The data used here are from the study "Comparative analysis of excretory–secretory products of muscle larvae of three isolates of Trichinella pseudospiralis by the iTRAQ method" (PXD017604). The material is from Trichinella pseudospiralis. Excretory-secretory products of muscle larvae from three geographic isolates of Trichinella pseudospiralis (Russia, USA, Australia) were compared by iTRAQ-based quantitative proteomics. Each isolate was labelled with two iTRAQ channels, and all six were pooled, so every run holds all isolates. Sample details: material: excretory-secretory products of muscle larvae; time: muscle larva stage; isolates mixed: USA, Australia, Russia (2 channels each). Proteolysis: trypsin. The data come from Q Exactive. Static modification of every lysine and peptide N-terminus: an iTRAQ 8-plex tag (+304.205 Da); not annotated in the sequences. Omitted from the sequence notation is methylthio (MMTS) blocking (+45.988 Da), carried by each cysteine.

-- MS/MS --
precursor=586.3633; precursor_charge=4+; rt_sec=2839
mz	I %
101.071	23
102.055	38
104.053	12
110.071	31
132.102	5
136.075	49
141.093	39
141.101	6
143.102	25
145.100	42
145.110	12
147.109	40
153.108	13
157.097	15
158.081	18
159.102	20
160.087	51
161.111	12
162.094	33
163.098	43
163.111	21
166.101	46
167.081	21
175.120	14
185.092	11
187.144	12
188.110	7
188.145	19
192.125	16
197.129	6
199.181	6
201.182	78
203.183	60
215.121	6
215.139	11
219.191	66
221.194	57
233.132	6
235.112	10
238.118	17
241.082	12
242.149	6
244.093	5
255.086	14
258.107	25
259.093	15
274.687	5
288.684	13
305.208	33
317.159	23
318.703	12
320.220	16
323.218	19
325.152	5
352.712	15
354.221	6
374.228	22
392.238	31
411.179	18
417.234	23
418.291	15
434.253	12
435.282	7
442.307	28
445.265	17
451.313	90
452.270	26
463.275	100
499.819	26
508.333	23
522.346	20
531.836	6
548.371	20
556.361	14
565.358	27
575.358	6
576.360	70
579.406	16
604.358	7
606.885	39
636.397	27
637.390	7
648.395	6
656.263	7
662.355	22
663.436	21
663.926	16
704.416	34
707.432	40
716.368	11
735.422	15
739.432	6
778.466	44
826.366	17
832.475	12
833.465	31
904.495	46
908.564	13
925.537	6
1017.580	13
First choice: SAIQEALITLDKK, probability 99%
Mods: only the fixed ones
Molecular formula: C84[13C]21H184N25[15N]3O30
Calculated monoisotopic mass: 2341.4349 Da
Error: -4.6 ppm
Matched intensity: 29%
Bond coverage: 12 of 12
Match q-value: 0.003
Stretches of unproven order: none
Marked peaks: 451.313 is y1 | 442.307 is y2^2 | 499.819 is y3^2 | 556.361 is y4^2 | 606.885 is y5^2 | 392.238 is b1 | 463.275 is b2 | 576.360 is b3 | 704.416 is b4 | 833.465 is b5 | 904.495 is b6 | 1017.580 is b7 | 445.265 is b2-H2O | 435.282 is a2 | 548.371 is a3 | 101.071 is immonium Q | 102.055 is immonium E | 305.208 is cleaved tag